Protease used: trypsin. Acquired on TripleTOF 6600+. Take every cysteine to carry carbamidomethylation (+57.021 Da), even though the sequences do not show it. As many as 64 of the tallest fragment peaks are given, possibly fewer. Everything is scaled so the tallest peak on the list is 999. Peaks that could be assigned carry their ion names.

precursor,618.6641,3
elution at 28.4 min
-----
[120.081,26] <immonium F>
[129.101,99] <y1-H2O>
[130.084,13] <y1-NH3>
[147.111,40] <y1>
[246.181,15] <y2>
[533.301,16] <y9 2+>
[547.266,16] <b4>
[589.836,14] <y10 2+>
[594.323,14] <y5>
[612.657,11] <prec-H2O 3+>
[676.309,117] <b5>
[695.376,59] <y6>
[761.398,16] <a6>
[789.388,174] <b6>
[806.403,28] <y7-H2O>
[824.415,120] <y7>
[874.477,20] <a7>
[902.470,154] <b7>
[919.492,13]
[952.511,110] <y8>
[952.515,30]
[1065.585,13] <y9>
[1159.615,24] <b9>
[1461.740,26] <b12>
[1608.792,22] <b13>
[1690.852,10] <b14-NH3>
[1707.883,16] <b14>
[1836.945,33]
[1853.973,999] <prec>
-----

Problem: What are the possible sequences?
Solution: NRFEEIIKETSNFVK - 99%

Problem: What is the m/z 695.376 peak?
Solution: The ion observed at m/z 695.376 is y6. It represents the last 6 residues (TSNFVK), charge 1+.

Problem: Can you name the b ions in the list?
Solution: b4, b5, b6, b7, b9, b12, b13 and b14.